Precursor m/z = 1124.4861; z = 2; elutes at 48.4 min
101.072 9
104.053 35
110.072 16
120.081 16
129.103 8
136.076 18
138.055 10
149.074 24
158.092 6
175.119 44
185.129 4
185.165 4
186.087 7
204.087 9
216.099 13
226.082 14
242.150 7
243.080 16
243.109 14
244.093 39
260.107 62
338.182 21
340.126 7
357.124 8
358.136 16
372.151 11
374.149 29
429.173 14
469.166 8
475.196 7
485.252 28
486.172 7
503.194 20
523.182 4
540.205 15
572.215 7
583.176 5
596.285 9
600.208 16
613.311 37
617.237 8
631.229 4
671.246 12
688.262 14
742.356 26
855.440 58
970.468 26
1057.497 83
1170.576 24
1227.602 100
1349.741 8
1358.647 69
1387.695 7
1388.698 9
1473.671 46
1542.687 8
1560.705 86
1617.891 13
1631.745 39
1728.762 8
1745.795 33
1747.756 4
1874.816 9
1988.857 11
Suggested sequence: MQNENASDMGLSDLEQFYR - very strong
Formula: C93H142N26O35S2; Calculated monoisotopic mass: 2246.9572 Da; Precursor error: +0.2 ppm; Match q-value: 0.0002; Order not fixed by the main ion series: M1-Q2
Fragment ions:
y10: 1227.602
y13: 1560.705
y8: 1057.497
y11: 1358.647
b2: 260.107
y6: 855.440
y12: 1473.671
y1: 175.119
internal NE: 244.093
y14: 1631.745
y4: 613.311
M immonium: 104.053
y15: 1745.795
b3: 374.149
y3: 485.252
y5: 742.356
y7: 970.468
y9: 1170.576
y2: 338.182
b4: 503.194
Y immonium: 136.076
internal NEN: 358.136
b2-17: 243.080
b5-17: 600.208
F immonium: 120.081
internal NE-18: 226.082
internal NENA: 429.173
internal QN: 243.109
internal NE-28: 216.099
b6-17: 671.246
internal QNE: 372.151
y17: 1988.857
y16: 1874.816
y4-17: 596.285
Q immonium: 101.072
y13-18: 1542.687
y15-17: 1728.762
b5: 617.237
b3-17: 357.124
internal NA: 186.087
internal NEN-18: 340.126
b4-17: 486.172
a4: 475.196
y1-17: 158.092

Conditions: Enzyme used for proteolysis: trypsin. Measurements were performed with Q Exactive as the instrument.